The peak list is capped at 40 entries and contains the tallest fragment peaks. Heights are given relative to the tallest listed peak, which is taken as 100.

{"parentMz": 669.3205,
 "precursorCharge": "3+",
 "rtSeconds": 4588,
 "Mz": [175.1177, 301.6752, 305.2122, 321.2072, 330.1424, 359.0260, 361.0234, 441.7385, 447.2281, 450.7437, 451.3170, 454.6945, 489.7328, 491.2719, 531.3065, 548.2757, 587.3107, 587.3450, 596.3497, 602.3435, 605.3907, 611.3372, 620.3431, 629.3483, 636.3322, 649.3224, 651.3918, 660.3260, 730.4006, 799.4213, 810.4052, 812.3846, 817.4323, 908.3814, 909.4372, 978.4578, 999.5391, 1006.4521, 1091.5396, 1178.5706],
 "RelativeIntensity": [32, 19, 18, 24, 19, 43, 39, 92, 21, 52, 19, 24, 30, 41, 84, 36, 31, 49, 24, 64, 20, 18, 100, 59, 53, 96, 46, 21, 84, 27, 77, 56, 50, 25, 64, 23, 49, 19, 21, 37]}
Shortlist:
* (tmtpro)-PEAQSLS(ph)PYTTSANR 0.99
PTMs: a TMTpro tag on the N-terminus and phosphorylation on S7; Precursor error: -4.1 ppm; Cleavages seen: 10 of 14; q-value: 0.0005; Precursor neutral mass: 2004.940 Da
Peak annotations: y1 at 175.1177, whole tag at 305.2122, y4 at 447.2281, y9-H3PO4++ at 489.7328, b2 at 531.3065, y5 at 548.2757, b3 at 602.3435, y6 at 649.3224, b4 at 730.4006, b5-H2O at 799.4213, y7 at 812.3846, b5 at 817.4323, y8 at 909.4372, y9-H3PO4 at 978.4578, b7-H3PO4 at 999.5391, y10-H3PO4 at 1091.5396, y11-H3PO4 at 1178.5706

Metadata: Sample details: fraction: 6. Peptides were produced with trypsin as the protease. MS/MS fragmentation: HCD.